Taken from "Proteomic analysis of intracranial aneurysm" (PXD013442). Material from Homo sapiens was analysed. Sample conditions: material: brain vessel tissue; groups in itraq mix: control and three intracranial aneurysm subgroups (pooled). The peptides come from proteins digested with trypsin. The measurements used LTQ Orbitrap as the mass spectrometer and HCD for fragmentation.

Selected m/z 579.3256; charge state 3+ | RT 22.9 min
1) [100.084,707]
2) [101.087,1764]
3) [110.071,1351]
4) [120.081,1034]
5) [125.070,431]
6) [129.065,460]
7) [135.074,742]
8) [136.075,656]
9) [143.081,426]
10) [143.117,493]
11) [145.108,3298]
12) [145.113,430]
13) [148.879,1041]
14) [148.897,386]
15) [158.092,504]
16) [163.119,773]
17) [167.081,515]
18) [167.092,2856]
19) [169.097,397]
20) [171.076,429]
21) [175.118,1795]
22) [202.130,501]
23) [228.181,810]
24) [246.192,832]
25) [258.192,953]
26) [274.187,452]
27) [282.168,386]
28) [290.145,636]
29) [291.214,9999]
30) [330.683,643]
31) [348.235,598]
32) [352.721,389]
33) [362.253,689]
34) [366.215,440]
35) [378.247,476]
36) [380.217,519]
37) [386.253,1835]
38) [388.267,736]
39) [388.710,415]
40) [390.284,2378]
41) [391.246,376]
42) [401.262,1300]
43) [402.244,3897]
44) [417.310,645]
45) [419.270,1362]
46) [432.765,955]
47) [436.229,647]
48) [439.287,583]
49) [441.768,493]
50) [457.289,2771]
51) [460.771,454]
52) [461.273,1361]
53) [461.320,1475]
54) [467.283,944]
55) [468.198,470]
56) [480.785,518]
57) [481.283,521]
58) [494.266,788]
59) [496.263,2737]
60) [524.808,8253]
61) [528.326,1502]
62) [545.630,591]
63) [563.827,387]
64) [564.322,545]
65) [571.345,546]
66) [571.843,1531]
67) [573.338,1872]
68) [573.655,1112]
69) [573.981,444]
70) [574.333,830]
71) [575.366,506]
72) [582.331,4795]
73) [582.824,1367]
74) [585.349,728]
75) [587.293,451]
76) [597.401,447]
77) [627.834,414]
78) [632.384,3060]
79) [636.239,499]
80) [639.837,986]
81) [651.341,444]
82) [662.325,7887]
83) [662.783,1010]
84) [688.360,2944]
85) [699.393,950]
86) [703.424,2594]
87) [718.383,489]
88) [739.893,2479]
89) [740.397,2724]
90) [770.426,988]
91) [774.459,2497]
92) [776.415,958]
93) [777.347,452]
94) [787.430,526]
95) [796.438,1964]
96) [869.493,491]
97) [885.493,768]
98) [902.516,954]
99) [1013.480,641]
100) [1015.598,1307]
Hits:
#1 (+144.10)-ITVDDK(+144.10)H(+57.02)YQK(+144.10), likely
Precursor neutral mass: 1734.955 Da
Fragment annotation: 291.214 y1; 419.270 y2; 582.331 y3; 776.415 y4; 388.710 y4^2; 524.808 y5^2; 639.837 y7^2; 739.893 y9^2; 258.192 b1; 573.338 b4; 688.360 b5; 480.785 b6^2; 274.187 y1-17; 401.262 y2-18; 402.244 y2-17; 564.322 y3-18; 573.655 precursor-17^3; 110.071 immonium H; 136.075 immonium Y; 145.108 whole tag; 481.283 b6^2 iso1; 740.397 y9^2 iso1